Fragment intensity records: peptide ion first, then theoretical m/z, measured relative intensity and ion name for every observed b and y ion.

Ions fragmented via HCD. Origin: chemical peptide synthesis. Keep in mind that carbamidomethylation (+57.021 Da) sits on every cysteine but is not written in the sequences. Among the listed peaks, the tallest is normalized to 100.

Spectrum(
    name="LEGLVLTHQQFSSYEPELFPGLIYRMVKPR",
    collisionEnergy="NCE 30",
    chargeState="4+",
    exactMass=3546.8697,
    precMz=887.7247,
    data=[(175.119, 4, "y1"), (243.134, 17, "b2"), (300.155, 13, "b3"), (413.239, 5, "b4"), (512.308, 3, "b5"), (560.311, 3, "b10++"), (606.015, 20, "y15+++"), (665.395, 20, "y11++"), (677.362, 3, "b12++"), (738.929, 10, "y12++"), (795.471, 12, "y13++"), (802.409, 3, "b14++"), (908.519, 100, "y15++"), (973.040, 14, "y16++"), (1054.572, 8, "y17++"), (1083.581, 4, "y27+++"), (1102.588, 8, "y28+++"), (1119.616, 8, "b10"), (1141.604, 6, "y19++"), (1145.603, 15, "y29+++"), (1266.684, 5, "b11"), (1732.854, 4, "b15")]
)

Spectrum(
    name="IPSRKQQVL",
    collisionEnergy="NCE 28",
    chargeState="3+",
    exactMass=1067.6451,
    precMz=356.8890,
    data=[(132.102, 6, "y1"), (211.144, 1, "b2"), (231.170, 5, "y2"), (308.195, 2, "y5++"), (359.229, 1, "y3"), (419.748, 3, "b7++"), (429.761, 6, "y7++"), (469.283, 11, "b8++"), (478.288, 100, "y8++"), (487.287, 1, "y4"), (615.382, 1, "y5"), (771.484, 1, "y6"), (838.489, 1, "b7"), (858.516, 4, "y7")]
)

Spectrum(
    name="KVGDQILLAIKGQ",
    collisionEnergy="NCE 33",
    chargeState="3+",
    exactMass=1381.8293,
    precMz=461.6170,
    data=[(147.076, 18, "y1"), (228.171, 2, "b2"), (258.661, 2, "y5++"), (264.642, 7, "b5++"), (285.192, 2, "b3"), (315.203, 2, "y6++"), (321.184, 4, "b6++"), (332.193, 55, "y3"), (377.727, 1, "b7++"), (400.219, 6, "b4"), (434.269, 1, "b8++"), (445.277, 33, "y4"), (516.314, 52, "y5"), (528.278, 68, "b5"), (629.398, 46, "y6"), (641.362, 100, "b6"), (742.482, 8, "y7"), (754.446, 28, "b7"), (867.530, 3, "b8")]
)

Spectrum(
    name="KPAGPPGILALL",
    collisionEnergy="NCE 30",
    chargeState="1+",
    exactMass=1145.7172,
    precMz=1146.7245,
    data=[(226.155, 13, "b2"), (451.266, 29, "b5"), (605.341, 20, "b7"), (696.465, 18, "y7"), (718.425, 73, "b8"), (793.518, 100, "y8"), (831.509, 44, "b9"), (850.540, 35, "y9"), (902.546, 67, "b10"), (1015.630, 80, "b11"), (1018.630, 34, "y11")]
)

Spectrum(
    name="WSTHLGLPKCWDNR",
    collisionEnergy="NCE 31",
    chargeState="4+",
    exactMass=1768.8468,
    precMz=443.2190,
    data=[(175.119, 10, "y1"), (289.162, 82, "y2"), (325.820, 1, "y7+++"), (340.859, 1, "b9+++"), (375.653, 13, "y5++"), (404.189, 28, "y3"), (439.701, 12, "y6++"), (465.903, 23, "y11+++"), (488.227, 100, "y7++"), (499.586, 5, "y12+++"), (512.225, 3, "b4"), (528.596, 26, "y13+++"), (544.769, 6, "y8++"), (573.280, 34, "y9++"), (590.268, 50, "y4"), (629.822, 25, "y10++"), (698.351, 6, "y11++"), (750.299, 68, "y5"), (878.394, 12, "y6"), (975.447, 18, "y7"), (1145.552, 2, "y9")]
)

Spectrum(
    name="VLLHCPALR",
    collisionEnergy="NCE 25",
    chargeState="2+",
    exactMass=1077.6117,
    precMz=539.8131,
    data=[(175.119, 9, "y1"), (213.160, 41, "b2"), (288.203, 2, "y2"), (326.244, 6, "b3"), (377.195, 86, "y6++"), (433.737, 100, "y7++"), (456.293, 31, "y4"), (463.303, 17, "b4"), (490.279, 34, "y8++"), (616.324, 59, "y5"), (623.333, 12, "b5"), (753.382, 50, "y6"), (866.466, 34, "y7"), (904.507, 4, "b8"), (979.551, 1, "y8")]
)

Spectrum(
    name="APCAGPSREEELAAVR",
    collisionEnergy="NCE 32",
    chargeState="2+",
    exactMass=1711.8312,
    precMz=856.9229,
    data=[(169.097, 12, "b2"), (175.119, 100, "y1"), (329.128, 35, "b3"), (400.165, 12, "b4"), (416.262, 7, "y4"), (529.346, 35, "y5"), (592.754, 10, "b11++"), (649.296, 44, "b12++"), (657.344, 25, "y12++"), (658.388, 25, "y6"), (684.814, 28, "b13++"), (692.863, 12, "y13++"), (772.878, 26, "y14++"), (787.431, 13, "y7"), (821.404, 28, "y15++"), (1184.500, 44, "b11"), (1297.584, 26, "b12"), (1368.621, 22, "b13"), (1439.658, 13, "b14"), (1538.727, 21, "b15")]
)

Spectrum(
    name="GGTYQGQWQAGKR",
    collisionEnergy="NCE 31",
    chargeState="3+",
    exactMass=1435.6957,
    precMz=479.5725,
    data=[(115.050, 11, "b2"), (175.119, 60, "y1"), (216.098, 26, "b3"), (216.140, 8, "y4++"), (360.235, 20, "y3"), (373.209, 27, "y6++"), (431.272, 56, "y4"), (465.749, 100, "y8++"), (529.778, 80, "y9++"), (611.310, 76, "y10++"), (745.410, 38, "y6"), (930.490, 23, "y8")]
)

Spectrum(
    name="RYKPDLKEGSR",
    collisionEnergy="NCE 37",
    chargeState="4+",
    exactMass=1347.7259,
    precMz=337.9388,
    data=[(175.119, 53, "y1"), (262.151, 21, "y2"), (288.659, 9, "y5++"), (301.163, 11, "y8+++"), (319.172, 100, "y3"), (320.172, 45, "b2"), (330.677, 11, "b5++"), (345.201, 6, "y6++"), (448.215, 69, "y4"), (576.310, 42, "y5"), (660.346, 28, "b5"), (689.394, 24, "y6"), (804.421, 22, "y7")]
)

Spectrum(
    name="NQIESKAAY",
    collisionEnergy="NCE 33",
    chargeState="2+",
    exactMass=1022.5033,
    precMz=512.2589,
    data=[(182.081, 83, "y1"), (243.109, 100, "b2"), (253.118, 16, "y2"), (356.193, 23, "b3"), (452.250, 16, "y4"), (485.235, 6, "b4"), (539.282, 34, "y5"), (668.325, 75, "y6"), (771.400, 8, "b7"), (781.409, 59, "y7"), (842.437, 10, "b8")]
)

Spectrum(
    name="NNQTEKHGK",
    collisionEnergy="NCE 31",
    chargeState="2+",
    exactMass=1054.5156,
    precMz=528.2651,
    data=[(147.113, 58, "y1"), (204.134, 78, "y2"), (229.093, 50, "b2"), (341.193, 81, "y3"), (414.222, 18, "y7++"), (455.212, 7, "b8++"), (458.199, 6, "b4"), (469.288, 37, "y4"), (471.244, 58, "y8++"), (587.242, 6, "b5"), (699.378, 100, "y6"), (827.437, 46, "y7"), (909.417, 5, "b8"), (941.480, 7, "y8")]
)